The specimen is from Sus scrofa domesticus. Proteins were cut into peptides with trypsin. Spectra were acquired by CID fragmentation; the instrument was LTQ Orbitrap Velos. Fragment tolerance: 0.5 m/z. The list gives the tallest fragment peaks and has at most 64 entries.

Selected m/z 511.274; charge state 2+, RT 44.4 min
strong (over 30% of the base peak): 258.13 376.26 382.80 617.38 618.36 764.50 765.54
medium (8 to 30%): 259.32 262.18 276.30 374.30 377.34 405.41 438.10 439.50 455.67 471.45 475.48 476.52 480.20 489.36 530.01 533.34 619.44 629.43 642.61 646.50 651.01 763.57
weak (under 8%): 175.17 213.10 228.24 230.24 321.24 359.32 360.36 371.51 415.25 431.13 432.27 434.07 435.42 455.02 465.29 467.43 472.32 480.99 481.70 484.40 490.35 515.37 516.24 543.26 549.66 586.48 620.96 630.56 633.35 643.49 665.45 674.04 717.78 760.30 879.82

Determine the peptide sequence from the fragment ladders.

With a charge of 2+, the precursor at m/z 511.274 amounts to 1020.533 Da as a neutral molecule.

The y series is read from the C-terminus and starts from water plus a proton (19.018):
y1 175.17: +156.15 = R
y2 262.18: +87.01 = S
y3 376.26: +114.08 = N
y4 489.36: +113.10 = L/I
y5 617.38: +128.02 = K/Q
y6 764.50: +147.12 = F
Step from the last y ion to MH+: 257.04 = a gap, perhaps A + W, or C(+57.02) + P, or E + K/Q, or R + T

Start at 1.007 (a proton) and follow the b series from the N-terminus:
b? 258.13: +257.12 = a gap, perhaps A + W, or C(+57.02) + P, or E + K/Q, or R + T
b? 405.41: +147.28 = F
b? 533.34: +127.93 = K/Q
b? 646.50: +113.16 = L/I
How far from the last b ion to MH+ minus water? 357.03 = an unassigned stretch

Sequence with mass gaps: <gap 257.12>F(K/Q)LNSR. I and L are not distinguished.

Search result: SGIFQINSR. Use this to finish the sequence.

- SGI: calculated 257.138, observed 257.12
The whole peptide comes to 1020.535 Da, against 1020.533 measured.

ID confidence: 0.99
Peak annotations: 175.17 [y1]; 230.24 [a3]; 258.13 [b3]; 262.18 [y2]; 376.26 [y3]; 377.34 [y3 M+1]; 382.80 [y6++]; 405.41 [b4]; 439.50 [y7++]; 489.36 [y4]; 490.35 [y4 M+1]; 515.37 [b5-H2O]; 516.24 [b5-NH3]; 533.34 [b5]; 617.38 [y5]; 618.36 [y5 M+1]; 629.43 [b6-NH3]; 630.56 [b6-NH3 M+1]; 646.50 [b6]; 764.50 [y6]; 765.54 [y6 M+1]